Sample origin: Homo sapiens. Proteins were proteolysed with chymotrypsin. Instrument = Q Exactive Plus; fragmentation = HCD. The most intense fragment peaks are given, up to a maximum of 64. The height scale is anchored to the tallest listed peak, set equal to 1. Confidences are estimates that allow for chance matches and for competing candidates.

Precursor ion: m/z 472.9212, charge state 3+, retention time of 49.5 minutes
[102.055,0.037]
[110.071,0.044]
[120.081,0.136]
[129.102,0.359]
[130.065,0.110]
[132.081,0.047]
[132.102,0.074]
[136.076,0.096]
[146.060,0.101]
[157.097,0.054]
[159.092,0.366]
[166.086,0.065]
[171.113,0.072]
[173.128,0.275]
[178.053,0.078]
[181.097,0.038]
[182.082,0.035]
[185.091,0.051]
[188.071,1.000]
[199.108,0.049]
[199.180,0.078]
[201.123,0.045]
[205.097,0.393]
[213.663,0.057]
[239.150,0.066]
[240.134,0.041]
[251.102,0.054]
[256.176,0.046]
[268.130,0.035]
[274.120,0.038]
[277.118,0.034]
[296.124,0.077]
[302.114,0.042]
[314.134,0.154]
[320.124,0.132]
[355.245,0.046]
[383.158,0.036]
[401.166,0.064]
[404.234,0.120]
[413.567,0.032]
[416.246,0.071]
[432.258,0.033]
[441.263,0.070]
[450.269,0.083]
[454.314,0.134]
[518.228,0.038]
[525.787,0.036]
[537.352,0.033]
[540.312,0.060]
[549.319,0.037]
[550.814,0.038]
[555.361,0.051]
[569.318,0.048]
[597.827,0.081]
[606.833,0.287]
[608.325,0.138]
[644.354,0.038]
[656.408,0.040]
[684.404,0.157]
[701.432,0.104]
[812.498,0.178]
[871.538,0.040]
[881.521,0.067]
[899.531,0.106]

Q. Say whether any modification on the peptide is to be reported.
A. No, there is none to report.

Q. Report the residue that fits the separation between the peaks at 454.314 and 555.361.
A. For a gap of 101.047, the match is threonine (T), with residue mass 101.048.

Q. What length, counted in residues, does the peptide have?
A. Its length is 12 residues.

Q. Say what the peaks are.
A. 205.097 y1, 320.124 y2, 518.228 y4, 256.176 b2, 355.245 b3, 454.314 b4, 555.361 b5, 684.404 b6, 812.498 b7, 899.531 b8, 450.269 b8(2+), 549.319 b10(2+), 606.833 b11(2+), 302.114 y2-18, 239.150 b2-17, 120.081 b2-17(2+), 537.352 b5-18, 881.521 b8-18, 441.263 b8-18(2+), 540.312 b10-18(2+), 597.827 b11-18(2+), 656.408 a6, 871.538 a8, 296.124 internal PTD-18, 314.134 internal PTD, 401.166 internal SPTD, 102.055 imm(E), 159.092 imm(W)

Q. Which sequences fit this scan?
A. VRVVTEKSPTDW
Certainty: very strong
Lower-ranked matches: none found

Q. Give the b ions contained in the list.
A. b2, b3, b4, b5, b6, b7, b8, b10 and b11.

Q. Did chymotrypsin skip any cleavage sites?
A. No missed sites.

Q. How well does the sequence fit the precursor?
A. Calc. m/z 472.9209, error +0.6 ppm.

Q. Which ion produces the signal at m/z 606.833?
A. m/z 606.833 is identified as b11(2+), representing the first 11 residues (VRVVTEKSPTD), charge 2+.